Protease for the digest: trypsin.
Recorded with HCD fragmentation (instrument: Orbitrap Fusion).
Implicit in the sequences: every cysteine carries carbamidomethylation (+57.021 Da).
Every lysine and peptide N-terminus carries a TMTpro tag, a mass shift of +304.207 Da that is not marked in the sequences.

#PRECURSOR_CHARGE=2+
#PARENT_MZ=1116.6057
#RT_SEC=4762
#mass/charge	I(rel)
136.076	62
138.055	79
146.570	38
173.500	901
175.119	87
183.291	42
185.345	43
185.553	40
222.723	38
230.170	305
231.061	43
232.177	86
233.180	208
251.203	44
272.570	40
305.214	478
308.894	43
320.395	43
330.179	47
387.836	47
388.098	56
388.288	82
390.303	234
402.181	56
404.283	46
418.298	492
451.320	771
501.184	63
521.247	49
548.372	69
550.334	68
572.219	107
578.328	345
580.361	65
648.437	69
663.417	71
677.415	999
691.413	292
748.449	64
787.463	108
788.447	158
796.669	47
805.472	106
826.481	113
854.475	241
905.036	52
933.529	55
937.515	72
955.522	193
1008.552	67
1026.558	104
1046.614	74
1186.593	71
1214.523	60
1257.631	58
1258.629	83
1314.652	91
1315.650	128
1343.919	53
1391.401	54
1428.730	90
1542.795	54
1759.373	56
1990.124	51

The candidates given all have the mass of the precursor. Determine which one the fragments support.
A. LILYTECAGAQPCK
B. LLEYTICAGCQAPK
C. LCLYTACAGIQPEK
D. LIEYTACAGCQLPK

Pick C, LCLYTACAGIQPEK. Matched b and y ions per candidate: 2 for A, 3 for B, 14 for C and 3 for D.

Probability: 99%
Matched peaks:
136.076 → immonium Y
305.214 → intact tag
390.303 → a1
402.181 → internal CAGI
418.298 → b1
451.320 → y1
550.334 → a2
578.328 → b2
580.361 → y2
663.417 → a3
677.415 → y3
691.413 → b3
787.463 → y4-H2O
788.447 → y4-NH3
805.472 → y4
826.481 → a4
854.475 → b4
937.515 → b5-H2O
955.522 → b5
1008.552 → b6-H2O
1026.558 → b6
1046.614 → y7
1186.593 → b7
1257.631 → b8
1258.629 → b8 13C
1314.652 → b9
1315.650 → b9 13C